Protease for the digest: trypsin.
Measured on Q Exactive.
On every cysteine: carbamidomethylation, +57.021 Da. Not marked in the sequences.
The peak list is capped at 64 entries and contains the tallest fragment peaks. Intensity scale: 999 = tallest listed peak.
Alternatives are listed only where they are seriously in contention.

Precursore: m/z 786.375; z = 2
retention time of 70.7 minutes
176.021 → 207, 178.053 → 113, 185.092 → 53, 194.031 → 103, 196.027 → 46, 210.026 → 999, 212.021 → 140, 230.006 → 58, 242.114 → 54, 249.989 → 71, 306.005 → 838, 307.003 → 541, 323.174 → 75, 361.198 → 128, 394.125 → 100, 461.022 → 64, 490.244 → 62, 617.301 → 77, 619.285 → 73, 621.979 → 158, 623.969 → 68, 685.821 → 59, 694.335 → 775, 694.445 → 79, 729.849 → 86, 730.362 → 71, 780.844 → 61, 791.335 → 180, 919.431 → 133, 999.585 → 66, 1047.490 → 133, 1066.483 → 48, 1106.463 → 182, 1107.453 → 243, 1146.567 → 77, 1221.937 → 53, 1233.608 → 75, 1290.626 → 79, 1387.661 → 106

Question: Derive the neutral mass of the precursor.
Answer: The m/z less the proton mass (1.00728), all multiplied by 2, is 1570.735 Da.

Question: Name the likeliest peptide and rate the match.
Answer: [Acetyl]-AAPGSVQKGDEEWR
Chance of being right: 0.99
Competing matches: none

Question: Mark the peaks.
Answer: 185.092 = b_2+; 242.114 = int PGS; 361.198 = y_2+; 490.244 = y_3+; 617.301 = y_10++; 619.285 = y_4+; 685.821 = y_12-NH3++; 694.335 = y_12++; 729.849 = y_13++; 791.335 = y_6+; 919.431 = y_7+; 1047.490 = y_8+; 1146.567 = y_9+; 1233.608 = y_10+; 1290.626 = y_11+; 1387.661 = y_12+